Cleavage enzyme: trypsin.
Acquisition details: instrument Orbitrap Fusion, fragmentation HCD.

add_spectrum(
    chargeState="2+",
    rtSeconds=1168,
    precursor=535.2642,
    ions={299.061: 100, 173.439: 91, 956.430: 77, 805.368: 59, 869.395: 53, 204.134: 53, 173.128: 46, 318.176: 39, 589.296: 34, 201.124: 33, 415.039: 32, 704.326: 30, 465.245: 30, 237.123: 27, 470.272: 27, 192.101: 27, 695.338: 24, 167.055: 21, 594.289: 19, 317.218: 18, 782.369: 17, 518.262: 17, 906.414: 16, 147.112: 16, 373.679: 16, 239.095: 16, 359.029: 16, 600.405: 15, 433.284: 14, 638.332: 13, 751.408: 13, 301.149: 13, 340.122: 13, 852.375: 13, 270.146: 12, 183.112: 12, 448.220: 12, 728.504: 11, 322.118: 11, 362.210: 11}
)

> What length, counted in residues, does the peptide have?
10 amino acid residues.

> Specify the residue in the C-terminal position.
Residue: lysine (K).

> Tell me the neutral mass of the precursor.
With 1.00728 as the proton mass, (m/z − 1.00728) × 2 = 1068.514 Da.

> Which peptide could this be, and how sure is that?
ISSSTEFNGK - very strong

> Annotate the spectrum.
  147.112 y_1
  204.134 y_2
  318.176 y_3
  465.245 y_4
  594.289 y_5
  695.338 y_6
  782.369 y_7
  869.395 y_8
  956.430 y_9
  201.124 b_2
  301.149 y_3-NH3
  448.220 y_4-NH3
  852.375 y_8-NH3
  183.112 b_2-H2O
  270.146 b_3-H2O
  173.128 a_2
Likely co-fragmented peptide: DSHKGIIIGK, charge 2, m/z 534.32; its peaks: y_3 317.218, b_3 340.122, y_6 600.405, y_7 728.504, b_7 751.408